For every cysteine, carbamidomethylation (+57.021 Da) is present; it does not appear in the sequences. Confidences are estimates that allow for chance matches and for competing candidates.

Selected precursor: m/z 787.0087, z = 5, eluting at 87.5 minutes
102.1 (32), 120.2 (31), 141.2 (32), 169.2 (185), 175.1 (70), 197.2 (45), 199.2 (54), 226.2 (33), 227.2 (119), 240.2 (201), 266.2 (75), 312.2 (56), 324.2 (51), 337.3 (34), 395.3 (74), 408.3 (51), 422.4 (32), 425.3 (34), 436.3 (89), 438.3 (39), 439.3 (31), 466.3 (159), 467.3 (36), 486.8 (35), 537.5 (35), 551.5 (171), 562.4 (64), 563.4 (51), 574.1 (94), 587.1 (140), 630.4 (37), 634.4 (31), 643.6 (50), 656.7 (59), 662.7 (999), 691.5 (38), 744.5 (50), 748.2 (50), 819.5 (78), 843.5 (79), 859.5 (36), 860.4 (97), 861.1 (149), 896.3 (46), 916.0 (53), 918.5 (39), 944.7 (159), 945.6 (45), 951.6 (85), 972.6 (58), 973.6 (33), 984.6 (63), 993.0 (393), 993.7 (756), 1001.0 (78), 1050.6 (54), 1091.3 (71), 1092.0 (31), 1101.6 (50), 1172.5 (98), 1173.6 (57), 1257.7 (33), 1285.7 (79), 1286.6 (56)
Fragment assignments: 662.7: y17+++, 993.0: y17++, 551.5: b9++, 944.7: y16++, 587.1: b10++, 1172.5: b10, 860.4: y14++, 1285.7: b11, 843.5: b7, 819.5: y6, 1091.3: y19++, 175.1: y1, 562.4: y4, 972.6: b8, 1173.6: b10 iso1, 312.2: y2, 1286.6: b11 iso1, 408.3: y3-NH3, 1101.6: b9, 744.5: b6, 918.5: y7, 691.5: y5, 486.8: b8++, 425.3: y3, 1257.7: a11, 973.6: b8 iso1, 422.4: b7++, 120.2: F immonium
Putative IDs:
- LERPTFVEEALPEPAAPVPPAPQTFAEQVQEHLHR | 99%
Modified residues: none; Chemical formula: C178H272N48O53; Matched intensity: 50%; Bonds covered: 17 of 34; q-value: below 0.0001; From protein: Uncharacterized protein (SPN3US_0039, G5DED2); Protein's organism: Salmonella phage; Neutral mass: 3930.007 Da

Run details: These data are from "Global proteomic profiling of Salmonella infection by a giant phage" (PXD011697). Species of origin: Salmonella phage SPN3US. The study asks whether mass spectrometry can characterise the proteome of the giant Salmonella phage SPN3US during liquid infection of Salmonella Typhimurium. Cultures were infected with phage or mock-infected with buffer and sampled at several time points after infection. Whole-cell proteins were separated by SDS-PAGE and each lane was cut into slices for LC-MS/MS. Recorded for this sample: material: cells; medium: M9CA medium with glucose. Proteins were subjected to digestion with trypsin. Acquired on Orbitrap Fusion Lumos. Fragments were measured at unit resolution, so match them within 0.5 m/z.